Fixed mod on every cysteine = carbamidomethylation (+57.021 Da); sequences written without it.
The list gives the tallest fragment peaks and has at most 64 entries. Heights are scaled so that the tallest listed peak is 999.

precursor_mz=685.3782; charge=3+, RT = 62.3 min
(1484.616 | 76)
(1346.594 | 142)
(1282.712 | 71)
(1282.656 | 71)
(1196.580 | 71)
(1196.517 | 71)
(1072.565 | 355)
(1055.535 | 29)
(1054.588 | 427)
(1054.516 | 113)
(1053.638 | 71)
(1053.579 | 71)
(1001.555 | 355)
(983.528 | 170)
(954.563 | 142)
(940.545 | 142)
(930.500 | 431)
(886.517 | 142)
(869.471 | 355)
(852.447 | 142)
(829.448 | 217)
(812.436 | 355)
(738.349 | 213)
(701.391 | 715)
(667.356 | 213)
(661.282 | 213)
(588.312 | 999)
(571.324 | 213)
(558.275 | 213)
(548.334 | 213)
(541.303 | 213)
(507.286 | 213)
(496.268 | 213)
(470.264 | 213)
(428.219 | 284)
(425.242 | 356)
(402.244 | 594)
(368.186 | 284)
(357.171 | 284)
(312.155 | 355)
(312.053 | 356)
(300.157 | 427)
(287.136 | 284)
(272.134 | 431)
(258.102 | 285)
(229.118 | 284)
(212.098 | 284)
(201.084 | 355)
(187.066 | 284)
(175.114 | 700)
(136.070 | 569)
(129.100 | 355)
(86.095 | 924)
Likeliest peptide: LAVGEALTNIAATQIGELNR
Match confidence: 99%
PTMs: none
Neutral mass: 2053.113 Da
Peak assignments:
(1484.616 | 76) [n/a]
(1346.594 | 142) [n/a]
(1282.712 | 71) [n/a]
(1282.656 | 71) [y12-NH3]
(1196.580 | 71) [n/a]
(1196.517 | 71) [n/a]
(1072.565 | 355) [y10]
(1055.535 | 29) [y10-NH3]
(1054.588 | 427) [y10-H2O]
(1054.516 | 113) [n/a]
(1053.638 | 71) [n/a]
(1053.579 | 71) [b11]
(1001.555 | 355) [y9]
(983.528 | 170) [y9-H2O]
(954.563 | 142) [n/a]
(940.545 | 142) [n/a]
(930.500 | 431) [y8]
(886.517 | 142) [n/a]
(869.471 | 355) [b9]
(852.447 | 142) [b9-NH3]
(829.448 | 217) [y7]
(812.436 | 355) [y7-NH3]
(738.349 | 213) [n/a]
(701.391 | 715) [y6]
(667.356 | 213) [n/a]
(661.282 | 213) [n/a]
(588.312 | 999) [y5]
(571.324 | 213) [n/a]
(558.275 | 213) [n/a]
(548.334 | 213) [n/a]
(541.303 | 213) [b6]
(507.286 | 213) [n/a]
(496.268 | 213) [n/a]
(470.264 | 213) [b5]
(428.219 | 284) [internal QIGE]
(425.242 | 356) [n/a]
(402.244 | 594) [y3]
(368.186 | 284) [n/a]
(357.171 | 284) [internal ELN]
(312.155 | 355) [n/a]
(312.053 | 356) [n/a]
(300.157 | 427) [internal IGE]
(287.136 | 284) [n/a]
(272.134 | 431) [y2-NH3]
(258.102 | 285) [n/a]
(229.118 | 284) [n/a]
(212.098 | 284) [n/a]
(201.084 | 355) [internal EA]
(187.066 | 284) [internal GE]
(175.114 | 700) [y1]
(136.070 | 569) [n/a]
(129.100 | 355) [n/a]
(86.095 | 924) [imm(L/I)]

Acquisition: Cleaved with trypsin.